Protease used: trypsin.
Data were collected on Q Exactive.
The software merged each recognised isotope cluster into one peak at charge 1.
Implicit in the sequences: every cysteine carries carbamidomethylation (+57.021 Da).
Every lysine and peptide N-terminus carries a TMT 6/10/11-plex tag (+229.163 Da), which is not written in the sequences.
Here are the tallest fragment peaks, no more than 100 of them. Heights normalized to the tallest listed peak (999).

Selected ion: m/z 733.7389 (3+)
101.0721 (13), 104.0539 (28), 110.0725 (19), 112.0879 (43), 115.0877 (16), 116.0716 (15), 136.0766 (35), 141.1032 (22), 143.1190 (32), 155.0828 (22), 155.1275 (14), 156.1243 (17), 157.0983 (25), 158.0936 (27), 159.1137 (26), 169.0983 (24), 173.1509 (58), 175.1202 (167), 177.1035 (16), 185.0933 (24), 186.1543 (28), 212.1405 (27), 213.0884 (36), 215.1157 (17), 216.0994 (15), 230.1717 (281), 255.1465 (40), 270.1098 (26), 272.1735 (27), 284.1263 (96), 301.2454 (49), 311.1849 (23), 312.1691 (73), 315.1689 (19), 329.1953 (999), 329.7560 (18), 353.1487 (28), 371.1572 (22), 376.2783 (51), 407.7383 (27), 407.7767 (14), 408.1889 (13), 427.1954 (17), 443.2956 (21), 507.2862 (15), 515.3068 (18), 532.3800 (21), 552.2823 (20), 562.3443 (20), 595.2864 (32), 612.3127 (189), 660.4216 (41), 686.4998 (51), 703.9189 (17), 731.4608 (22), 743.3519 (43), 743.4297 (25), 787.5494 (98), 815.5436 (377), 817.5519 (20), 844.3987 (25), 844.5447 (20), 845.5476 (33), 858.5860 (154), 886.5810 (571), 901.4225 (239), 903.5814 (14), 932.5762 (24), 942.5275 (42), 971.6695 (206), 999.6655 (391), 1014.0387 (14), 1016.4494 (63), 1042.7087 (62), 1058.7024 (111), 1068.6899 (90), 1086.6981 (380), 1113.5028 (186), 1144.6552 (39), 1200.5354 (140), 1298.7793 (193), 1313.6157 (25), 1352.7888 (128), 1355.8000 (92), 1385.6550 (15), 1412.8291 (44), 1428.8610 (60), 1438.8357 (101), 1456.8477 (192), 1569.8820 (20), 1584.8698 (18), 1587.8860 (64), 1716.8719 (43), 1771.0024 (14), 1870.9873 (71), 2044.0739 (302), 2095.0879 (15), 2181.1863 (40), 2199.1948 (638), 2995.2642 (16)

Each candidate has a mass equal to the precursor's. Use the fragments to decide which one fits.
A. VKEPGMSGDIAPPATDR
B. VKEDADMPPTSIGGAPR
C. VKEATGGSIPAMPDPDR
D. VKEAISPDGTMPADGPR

Choice D (VKEAISPDGTMPADGPR).

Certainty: highly likely
Matched peaks: 104.0539 imm(M) | 112.0879 imm(R-NH3) | 141.1032 int(PA-CO) | 155.0828 int(GP) | 157.0983 int(SP-CO) | 158.0936 y1-NH3 | 169.0983 int(PA) | 175.1202 y1 | 185.0933 int(SP) | 213.0884 int(PD) | 230.1717 intact tag | 255.1465 y2-NH3 | 270.1098 int(PDG) | 272.1735 y2 | 284.1263 int(PAD) | 301.2454 a1 | 311.1849 y3-H2O | 312.1691 y3-NH3 | 329.1953 y3 | 371.1572 int(PDGT) | 427.1954 y4-NH3 | 595.2864 y6-NH3 | 612.3127 y6 | 686.4998 b2 | 743.3519 y7 | 787.5494 a3 | 815.5436 b3 | 844.3987 y8 | 858.5860 a4 | 886.5810 b4 | 901.4225 y9 | 971.6695 a5 | 999.6655 b5 | 1016.4494 y10 | 1058.7024 a6 | 1068.6899 b6-H2O | 1086.6981 b6 | 1113.5028 y11 | 1200.5354 y12 | 1298.7793 b8 | 1313.6157 y13 | 1355.8000 b9 | 1428.8610 a10 | 1438.8357 b10-H2O | 1456.8477 b10 | 1569.8820 b11-H2O | 1587.8860 b11 | 2199.1948 p